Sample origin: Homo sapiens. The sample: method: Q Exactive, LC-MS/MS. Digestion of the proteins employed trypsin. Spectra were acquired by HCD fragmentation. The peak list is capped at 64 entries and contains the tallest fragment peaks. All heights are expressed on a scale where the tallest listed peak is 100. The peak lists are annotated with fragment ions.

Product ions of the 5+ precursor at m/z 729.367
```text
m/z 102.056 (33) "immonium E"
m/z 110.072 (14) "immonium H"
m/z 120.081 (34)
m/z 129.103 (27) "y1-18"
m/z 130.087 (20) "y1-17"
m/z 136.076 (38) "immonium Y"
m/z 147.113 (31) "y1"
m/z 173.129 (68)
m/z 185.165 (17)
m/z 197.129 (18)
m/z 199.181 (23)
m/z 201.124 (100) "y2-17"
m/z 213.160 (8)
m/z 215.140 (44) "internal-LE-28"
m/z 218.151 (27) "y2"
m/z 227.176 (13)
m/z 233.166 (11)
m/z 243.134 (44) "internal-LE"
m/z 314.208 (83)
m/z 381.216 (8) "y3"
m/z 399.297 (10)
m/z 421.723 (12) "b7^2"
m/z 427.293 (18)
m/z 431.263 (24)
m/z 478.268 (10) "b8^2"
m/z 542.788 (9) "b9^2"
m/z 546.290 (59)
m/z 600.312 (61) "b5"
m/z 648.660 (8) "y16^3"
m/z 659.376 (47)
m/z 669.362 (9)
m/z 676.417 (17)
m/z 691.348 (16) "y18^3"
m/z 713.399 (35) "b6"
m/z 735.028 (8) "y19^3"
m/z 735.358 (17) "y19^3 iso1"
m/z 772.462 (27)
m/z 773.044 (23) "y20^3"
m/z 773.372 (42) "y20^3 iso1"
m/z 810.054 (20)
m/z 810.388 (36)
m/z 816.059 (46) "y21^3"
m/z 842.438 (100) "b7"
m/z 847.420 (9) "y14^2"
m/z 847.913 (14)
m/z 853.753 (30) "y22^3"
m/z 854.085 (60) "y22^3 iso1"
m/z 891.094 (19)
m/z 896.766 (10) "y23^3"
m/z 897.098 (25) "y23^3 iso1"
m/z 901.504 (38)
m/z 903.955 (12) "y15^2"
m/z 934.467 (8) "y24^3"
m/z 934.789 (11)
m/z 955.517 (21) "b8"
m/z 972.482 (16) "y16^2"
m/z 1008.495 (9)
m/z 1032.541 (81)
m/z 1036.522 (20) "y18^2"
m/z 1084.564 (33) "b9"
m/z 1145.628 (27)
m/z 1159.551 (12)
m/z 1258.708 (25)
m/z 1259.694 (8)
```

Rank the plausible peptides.
RSQLDLELEIENMGAHLNAYTSREQTVYYAK
ID confidence: near certain

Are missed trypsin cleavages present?
The missed-cleavage count is 2, with no cut after R1 and R23.

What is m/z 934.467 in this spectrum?
Identity of m/z 934.467: y24^3 - the last 24 residues (LEIENMGAHLNAYTSREQTVYYAK), charge 3+.

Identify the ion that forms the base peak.
You are looking at y2-17 at m/z 201.124, which corresponds to the last 2 residues (AK), charge 1+ after loss of ammonia.